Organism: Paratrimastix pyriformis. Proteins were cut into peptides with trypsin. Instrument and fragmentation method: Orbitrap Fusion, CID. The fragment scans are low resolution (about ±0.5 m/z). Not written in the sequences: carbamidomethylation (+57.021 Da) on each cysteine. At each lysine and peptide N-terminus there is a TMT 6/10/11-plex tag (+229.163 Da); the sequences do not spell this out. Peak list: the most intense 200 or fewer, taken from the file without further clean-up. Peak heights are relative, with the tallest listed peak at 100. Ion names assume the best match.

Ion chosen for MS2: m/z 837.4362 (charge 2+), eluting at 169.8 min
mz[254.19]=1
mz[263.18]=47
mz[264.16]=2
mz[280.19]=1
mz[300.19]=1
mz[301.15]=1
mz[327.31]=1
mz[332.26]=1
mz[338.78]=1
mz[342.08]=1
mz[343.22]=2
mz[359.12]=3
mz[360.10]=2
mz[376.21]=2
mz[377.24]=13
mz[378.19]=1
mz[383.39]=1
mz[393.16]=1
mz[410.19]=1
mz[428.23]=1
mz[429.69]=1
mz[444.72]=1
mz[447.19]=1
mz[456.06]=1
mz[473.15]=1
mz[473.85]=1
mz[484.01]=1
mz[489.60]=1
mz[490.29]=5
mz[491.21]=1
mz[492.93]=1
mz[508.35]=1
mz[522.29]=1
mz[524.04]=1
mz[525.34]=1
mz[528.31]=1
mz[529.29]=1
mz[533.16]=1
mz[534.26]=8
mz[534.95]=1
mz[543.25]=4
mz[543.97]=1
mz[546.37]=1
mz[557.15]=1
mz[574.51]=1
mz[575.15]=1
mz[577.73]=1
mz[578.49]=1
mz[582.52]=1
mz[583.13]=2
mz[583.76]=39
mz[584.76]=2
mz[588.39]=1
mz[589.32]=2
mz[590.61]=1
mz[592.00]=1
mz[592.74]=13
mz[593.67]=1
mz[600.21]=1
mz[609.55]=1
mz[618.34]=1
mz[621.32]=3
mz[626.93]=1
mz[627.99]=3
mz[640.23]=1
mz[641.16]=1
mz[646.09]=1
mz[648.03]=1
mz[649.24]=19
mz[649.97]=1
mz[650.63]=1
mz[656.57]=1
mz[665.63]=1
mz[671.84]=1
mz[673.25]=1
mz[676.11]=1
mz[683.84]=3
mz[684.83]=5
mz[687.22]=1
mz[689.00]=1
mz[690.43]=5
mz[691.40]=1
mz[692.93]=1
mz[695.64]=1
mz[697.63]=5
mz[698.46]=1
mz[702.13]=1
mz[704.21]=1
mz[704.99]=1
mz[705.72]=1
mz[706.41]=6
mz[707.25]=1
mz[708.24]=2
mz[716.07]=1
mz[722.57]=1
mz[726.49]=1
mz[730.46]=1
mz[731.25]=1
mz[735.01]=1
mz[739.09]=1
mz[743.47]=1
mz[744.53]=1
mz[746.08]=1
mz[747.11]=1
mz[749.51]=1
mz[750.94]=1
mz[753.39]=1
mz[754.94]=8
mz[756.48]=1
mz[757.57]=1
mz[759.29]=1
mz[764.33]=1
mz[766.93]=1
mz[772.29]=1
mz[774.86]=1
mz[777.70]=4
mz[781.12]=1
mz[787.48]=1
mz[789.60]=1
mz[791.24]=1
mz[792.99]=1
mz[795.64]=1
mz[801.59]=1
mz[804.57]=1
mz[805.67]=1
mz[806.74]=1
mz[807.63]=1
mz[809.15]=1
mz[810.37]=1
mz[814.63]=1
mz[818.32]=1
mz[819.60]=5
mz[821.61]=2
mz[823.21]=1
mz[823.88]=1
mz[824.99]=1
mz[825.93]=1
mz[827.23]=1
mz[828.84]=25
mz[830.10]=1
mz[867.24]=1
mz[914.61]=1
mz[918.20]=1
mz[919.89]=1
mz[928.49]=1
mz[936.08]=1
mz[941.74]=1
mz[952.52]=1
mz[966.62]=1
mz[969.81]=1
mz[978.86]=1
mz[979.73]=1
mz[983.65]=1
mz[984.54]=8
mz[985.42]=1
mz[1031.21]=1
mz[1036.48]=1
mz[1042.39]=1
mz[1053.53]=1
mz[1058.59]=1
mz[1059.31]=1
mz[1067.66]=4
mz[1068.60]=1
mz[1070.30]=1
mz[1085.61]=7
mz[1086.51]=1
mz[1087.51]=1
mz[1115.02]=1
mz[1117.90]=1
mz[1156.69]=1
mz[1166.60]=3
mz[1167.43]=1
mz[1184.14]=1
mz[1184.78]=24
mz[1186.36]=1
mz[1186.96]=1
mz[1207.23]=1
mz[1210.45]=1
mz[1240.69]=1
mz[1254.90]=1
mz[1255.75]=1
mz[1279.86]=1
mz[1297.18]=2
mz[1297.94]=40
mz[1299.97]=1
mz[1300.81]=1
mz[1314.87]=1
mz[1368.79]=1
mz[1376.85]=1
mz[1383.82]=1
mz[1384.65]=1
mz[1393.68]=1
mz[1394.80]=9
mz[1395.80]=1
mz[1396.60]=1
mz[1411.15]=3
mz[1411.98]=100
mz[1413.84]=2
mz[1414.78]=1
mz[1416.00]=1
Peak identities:
263.18,y2
377.24,y3
378.19,y3 M+1
490.29,y4
491.21,y4 M+1
589.32,y5
621.32,b3
984.54,b6
985.42,b6 M+1
1067.66,b7-H2O
1068.60,b7-H2O M+1
1085.61,b7
1086.51,b7 M+1
1166.60,b8-H2O
1167.43,b8-H2O M+1
1184.78,b8
1297.94,b9
1394.80,b10-NH3
1395.80,b10-NH3 M+1
1411.98,b10
Assignment: YEVSEFTVLNPF
Certainty: 99%
Lower-ranked matches: none in contention
Calculated monoisotopic mass: 1672.8551 Da | Share of listed intensity explained: 50% | Backbone bonds with an ion: 6 of 11 | Protein: Narbonolide/10-deoxymethynolide synthase PikA1 (PAPYR_8948, A0ABQ8U9J5) | Cleavage: one end was not made by the enzyme | Residues the ladder does not order: Y1-V3, S4-F6, P11-F12